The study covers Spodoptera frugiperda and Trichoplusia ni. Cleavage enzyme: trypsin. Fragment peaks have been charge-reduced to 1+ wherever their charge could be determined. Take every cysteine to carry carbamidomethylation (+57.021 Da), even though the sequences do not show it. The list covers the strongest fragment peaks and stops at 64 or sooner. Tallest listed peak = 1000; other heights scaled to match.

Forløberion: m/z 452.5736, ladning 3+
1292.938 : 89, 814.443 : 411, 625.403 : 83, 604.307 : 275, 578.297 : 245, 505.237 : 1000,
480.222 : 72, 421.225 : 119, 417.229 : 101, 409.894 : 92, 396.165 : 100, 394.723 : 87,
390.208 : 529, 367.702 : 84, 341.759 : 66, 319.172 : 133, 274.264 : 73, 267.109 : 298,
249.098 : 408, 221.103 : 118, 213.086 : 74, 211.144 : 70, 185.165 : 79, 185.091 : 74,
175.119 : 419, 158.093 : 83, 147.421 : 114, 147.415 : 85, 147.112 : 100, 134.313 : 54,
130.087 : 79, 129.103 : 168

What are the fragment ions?
505.237 → y5
390.208 → y4
175.119 → y1
814.443 → y8
249.098 → b2-H2O
267.109 → b2
604.307 → y6
319.172 → y3
396.165 → b3-H2O
367.702 → b6-H2O 2+
158.093 → y1-NH3
211.144 → internal-PL

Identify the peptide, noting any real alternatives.
EHFKPLVDAGSR
Chance of being right: 99%

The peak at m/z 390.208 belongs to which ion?
The ion y4 gives the peak at m/z 390.208; it corresponds to the last 4 residues (AGSR), charge 1+.

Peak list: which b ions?
b2.